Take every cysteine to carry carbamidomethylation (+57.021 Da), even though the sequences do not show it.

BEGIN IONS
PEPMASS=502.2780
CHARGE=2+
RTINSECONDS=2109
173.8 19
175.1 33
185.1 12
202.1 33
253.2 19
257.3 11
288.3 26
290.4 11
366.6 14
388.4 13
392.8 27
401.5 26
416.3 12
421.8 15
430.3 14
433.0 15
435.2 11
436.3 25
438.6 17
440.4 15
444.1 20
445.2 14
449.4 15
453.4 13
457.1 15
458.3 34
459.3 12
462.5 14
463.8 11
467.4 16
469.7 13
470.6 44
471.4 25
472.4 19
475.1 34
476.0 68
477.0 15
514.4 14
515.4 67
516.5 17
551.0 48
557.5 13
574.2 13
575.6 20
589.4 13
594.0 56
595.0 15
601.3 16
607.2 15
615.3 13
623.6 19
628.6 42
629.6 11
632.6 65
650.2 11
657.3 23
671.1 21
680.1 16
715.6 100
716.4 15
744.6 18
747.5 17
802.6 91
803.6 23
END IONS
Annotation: 175.1 (y1), 185.1 (b2-NH3), 202.1 (b2), 288.3 (y2), 401.5 (y3), 515.4 (y4), 516.5 (y4 isotope), 628.6 (y5), 629.6 (y5 isotope), 715.6 (y6), 802.6 (y7), 803.6 (y7 isotope)
Suggested sequence: NSSSINLIR (prob. 99%)
Mods: none; Monoisotopic mass: 1002.5458 Da; Matched intensity: 31%; Cleavages seen: 7 of 8; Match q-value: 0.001; Observed mass: 1002.541 Da; Residues the ladder does not order: N1-S2

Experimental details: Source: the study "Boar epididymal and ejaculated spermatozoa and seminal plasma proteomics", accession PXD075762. Biological source: Sus scrofa domesticus. Sample conditions: strain: Pietrain; material: ejaculated spermatozoa; health: mature fertile; fraction: gel band 3; extract: SDS extraction, SDS-PAGE in-gel tryptic digest. The peptides result from digestion with trypsin. Data were collected with CID fragmentation on LTQ Orbitrap Velos. Expect fragment mass errors of up to 0.5 m/z.